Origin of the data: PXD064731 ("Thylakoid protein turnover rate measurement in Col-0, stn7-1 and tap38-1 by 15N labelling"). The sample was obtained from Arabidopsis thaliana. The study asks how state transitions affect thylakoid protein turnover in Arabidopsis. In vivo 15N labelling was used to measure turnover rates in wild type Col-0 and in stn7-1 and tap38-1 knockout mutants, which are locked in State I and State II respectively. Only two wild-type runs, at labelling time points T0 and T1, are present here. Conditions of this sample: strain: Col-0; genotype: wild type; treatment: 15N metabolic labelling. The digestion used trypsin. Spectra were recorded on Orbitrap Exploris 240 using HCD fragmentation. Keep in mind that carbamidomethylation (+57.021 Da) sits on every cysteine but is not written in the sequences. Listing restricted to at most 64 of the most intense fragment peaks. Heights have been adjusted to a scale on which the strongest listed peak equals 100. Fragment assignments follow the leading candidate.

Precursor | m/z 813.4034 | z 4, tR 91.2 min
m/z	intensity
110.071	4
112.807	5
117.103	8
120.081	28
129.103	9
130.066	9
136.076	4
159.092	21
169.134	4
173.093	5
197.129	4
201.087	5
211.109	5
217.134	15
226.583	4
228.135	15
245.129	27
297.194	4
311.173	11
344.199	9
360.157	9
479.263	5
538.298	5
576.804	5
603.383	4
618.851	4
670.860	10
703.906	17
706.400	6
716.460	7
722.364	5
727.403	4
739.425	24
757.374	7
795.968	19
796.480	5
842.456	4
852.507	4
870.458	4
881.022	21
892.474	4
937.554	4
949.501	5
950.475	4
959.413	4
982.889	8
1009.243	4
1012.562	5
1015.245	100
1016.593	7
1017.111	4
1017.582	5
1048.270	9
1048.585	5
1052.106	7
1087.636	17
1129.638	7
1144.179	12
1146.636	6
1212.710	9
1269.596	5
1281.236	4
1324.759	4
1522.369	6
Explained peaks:
ion	m/z
imm. F	120.08
y1-H2O+	129.10
y2-NH3++	130.07
imm. W	159.09
a2+	173.09
b2+	201.09
y5+	603.38
y6+	716.46
b18-NH3++	959.41
y9+	1017.58
y10+	1146.64
Sequence: AESSGWFGSEEGEKPGIWAVEDSVITLLEK
Certainty: low
Neutral mass: 3249.584 Da